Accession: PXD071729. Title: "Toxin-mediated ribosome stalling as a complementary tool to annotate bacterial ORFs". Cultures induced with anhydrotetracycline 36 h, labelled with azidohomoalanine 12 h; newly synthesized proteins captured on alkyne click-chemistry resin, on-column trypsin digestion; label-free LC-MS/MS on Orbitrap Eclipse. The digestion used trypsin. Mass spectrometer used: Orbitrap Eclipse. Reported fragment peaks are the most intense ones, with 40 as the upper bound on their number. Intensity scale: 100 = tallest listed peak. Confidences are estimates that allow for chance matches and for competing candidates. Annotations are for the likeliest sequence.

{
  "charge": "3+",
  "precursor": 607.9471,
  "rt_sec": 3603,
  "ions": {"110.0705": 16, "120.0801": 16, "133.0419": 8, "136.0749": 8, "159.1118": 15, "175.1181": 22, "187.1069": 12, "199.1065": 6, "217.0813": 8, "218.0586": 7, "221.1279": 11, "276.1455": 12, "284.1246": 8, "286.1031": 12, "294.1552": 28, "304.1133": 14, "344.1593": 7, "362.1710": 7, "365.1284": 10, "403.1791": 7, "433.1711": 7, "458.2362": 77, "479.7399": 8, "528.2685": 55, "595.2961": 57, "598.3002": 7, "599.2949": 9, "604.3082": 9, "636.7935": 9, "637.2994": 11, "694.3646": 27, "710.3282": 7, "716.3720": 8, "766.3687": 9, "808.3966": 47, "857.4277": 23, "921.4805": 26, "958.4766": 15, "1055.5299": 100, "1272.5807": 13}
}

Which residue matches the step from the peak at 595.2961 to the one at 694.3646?
Difference 99.0685, in line with valine (V) (residue mass 99.0684).

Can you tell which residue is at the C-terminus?
The residue is arginine (R).

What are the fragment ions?
175.1181 y1 +R, 458.2362 y4 +PAD, 595.2961 y5 +H, 694.3646 y6 +V, 857.4277 y7 +Y, 958.4766 y8 +T, 479.7399 y8^2, 1055.5299 y9 +P, 528.2685 y9^2, 1272.5807 y11 +GC(cam), 636.7935 y11^2, 710.3282 y12^2 +F, 187.1069 b2 +VS, 403.1791 b4 +DT, 344.1593 y3-NH3, 284.1246 b3-H2O, 159.1118 a2, 199.1065 internal PT, 217.0813 internal DT, 218.0586 internal GC(cam), 286.1031 internal SDT-H2O, 304.1133 internal SDT, 362.1710 internal PTY, 365.1284 internal FGC(cam), 598.3002 internal PTYVH, 110.0705 H immonium, 120.0801 F immonium, 133.0419 C(cam) immonium, 136.0749 Y immonium, 637.2994 y11^2 M+1

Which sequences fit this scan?
VSDTFGC(cam)PTYVHPADR - 0.99

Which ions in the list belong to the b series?
b2 and b4.

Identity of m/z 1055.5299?
m/z 1055.5299 = y9; the last 9 residues (PTYVHPADR), charge 1+.

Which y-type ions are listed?
y1, y4, y5, y6, y7, y8, y9, y11 and y12.

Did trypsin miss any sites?
None were missed.